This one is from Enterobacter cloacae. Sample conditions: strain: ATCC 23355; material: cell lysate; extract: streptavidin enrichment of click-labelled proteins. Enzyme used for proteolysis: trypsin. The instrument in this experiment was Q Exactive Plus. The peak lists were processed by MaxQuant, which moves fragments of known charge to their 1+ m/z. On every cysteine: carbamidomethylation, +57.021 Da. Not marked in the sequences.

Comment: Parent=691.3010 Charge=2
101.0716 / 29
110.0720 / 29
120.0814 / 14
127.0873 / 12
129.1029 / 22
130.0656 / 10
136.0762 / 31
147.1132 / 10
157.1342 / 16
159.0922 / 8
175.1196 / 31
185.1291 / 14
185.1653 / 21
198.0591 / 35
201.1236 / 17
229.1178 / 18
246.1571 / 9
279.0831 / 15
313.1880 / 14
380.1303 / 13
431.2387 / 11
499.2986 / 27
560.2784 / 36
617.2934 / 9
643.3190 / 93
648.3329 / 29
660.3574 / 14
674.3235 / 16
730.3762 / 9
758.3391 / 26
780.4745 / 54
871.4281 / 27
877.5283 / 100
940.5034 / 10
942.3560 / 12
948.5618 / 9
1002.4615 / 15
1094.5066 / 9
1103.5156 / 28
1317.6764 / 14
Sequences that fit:
* M[+15.9949]MTMLDPDNAAR - 55%
* MM[+15.9949]TMLDPDNAAR - 45%
Explained peaks, assuming the first: 175.1196 y1, 246.1571 y2, 431.2387 y4, 643.3190 y6, 758.3391 y7, 871.4281 y8, 1002.4615 y9, 1103.5156 y10, 279.0831 b2, 380.1303 b3